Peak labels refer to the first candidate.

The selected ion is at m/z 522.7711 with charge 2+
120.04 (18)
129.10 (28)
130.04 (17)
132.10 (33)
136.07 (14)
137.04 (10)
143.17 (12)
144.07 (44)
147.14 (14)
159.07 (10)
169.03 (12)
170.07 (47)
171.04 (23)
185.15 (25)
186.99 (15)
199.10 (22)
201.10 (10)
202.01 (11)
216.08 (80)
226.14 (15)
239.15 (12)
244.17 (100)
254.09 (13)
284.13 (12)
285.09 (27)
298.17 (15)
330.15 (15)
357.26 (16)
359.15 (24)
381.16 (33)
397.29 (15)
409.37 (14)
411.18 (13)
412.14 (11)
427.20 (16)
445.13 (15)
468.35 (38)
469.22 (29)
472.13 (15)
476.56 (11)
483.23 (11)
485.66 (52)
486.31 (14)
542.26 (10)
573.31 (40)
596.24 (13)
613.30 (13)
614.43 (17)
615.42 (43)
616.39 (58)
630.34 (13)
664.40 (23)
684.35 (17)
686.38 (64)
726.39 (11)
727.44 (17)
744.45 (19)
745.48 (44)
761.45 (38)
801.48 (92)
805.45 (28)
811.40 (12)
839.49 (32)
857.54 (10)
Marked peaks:
y1-H2O	129.10
y1	147.14
imm W	159.07
a1	216.08
y2-H2O	226.14
y2 or b1	244.17
y3	357.26
b2	359.15
b3	472.13
y4	486.31
y5	573.31
y6	686.38
y7	801.48
Proposed peptide: [Carbamidomethyl]-WDLSELPK (favoured)
Neutral mass: 1043.528 Da

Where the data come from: The specimen is from Homo sapiens. Experimental condition: strain: HEK293 Flp-In T-REx; material: whole cell lysate; medium: SILAC DMEM high glucose with 10% dialyzed FBS; time: 72 h after siRNA transfection; silac mix: TRABD siRNA versus non-targeting siRNA. Protease: trypsin. Spectra were recorded on Orbitrap Ascend using HCD fragmentation. The fragment scans are low resolution (about ±0.5 m/z).